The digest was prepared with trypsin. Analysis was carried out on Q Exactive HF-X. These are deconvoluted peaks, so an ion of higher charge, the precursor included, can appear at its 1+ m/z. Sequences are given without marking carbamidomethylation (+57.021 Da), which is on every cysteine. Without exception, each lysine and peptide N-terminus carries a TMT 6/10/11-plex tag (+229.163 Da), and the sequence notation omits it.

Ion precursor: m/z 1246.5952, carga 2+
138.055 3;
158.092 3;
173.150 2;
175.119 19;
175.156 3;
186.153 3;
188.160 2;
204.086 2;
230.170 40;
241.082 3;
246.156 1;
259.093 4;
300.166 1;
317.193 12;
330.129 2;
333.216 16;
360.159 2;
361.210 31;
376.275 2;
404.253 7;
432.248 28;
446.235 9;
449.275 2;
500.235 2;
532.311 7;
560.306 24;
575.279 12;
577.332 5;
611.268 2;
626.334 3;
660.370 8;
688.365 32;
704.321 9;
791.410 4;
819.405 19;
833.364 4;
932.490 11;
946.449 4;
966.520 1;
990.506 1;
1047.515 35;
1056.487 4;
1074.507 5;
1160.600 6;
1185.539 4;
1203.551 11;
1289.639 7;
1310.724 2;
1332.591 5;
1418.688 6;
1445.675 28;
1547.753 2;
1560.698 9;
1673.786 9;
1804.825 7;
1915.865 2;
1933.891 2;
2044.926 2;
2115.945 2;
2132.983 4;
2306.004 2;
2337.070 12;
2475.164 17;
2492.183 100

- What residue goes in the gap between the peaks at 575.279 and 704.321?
  The gap equals 129.042 and corresponds to glutamate (E), which has a residue mass of 129.043.

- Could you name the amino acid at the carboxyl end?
  Arginine, R.

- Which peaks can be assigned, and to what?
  {"y1+ +R": 175.119, "y2+ +A": 246.156, "y3+ +A": 317.193, "y4+ +E": 446.235, "y5+ +E": 575.279, "y6+ +E": 704.321, "y7+ +E": 833.364, "y8+ +L": 946.449, "y9+ +Q": 1074.507, "y10+ +E": 1203.551, "y11+ +E": 1332.591, "y12+ +L": 1445.675, "y13+ +D": 1560.698, "y14+ +L": 1673.786, "y15+ +M": 1804.825, "b1+ +M": 361.210, "b2+ +A": 432.248, "b3+ +Q": 560.306, "b4+ +Q": 688.365, "b5+ +M": 819.405, "b6+ +L": 932.490, "b7+ +D": 1047.515, "b8+ +L": 1160.600, "b9+ +E": 1289.639, "b10+ +E": 1418.688, "y1-NH3+": 158.092, "y3-NH3+": 300.166, "y9-H2O+": 1056.487, "y10-H2O+": 1185.539, "y16-NH3+": 1915.865, "a1+": 333.216, "a2+": 404.253, "a3+": 532.311, "a4+": 660.370, "a5+": 791.410, "parent+": 2492.183, "int EE-H2O": 241.082, "int EE": 259.093, "int EEA": 330.129, "int MLD": 360.159, "int LEEQ": 500.235, "whole tag": 230.170}

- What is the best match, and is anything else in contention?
  MAQQMLDLEEQLEEEEAAR
Match confidence: 99%

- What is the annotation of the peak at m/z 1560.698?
  The peak at m/z 1560.698 comes from y13+, that is, the last 13 residues (DLEEQLEEEEAAR), charge 1+.

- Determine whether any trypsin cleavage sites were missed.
  The peptide contains none.

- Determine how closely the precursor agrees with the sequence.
  Since the calculated m/z is 1246.5959, the error works out to -0.6 ppm.

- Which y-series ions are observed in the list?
  y1, y2, y3, y4, y5, y6, y7, y8, y9, y10, y11, y12, y13, y14 and y15.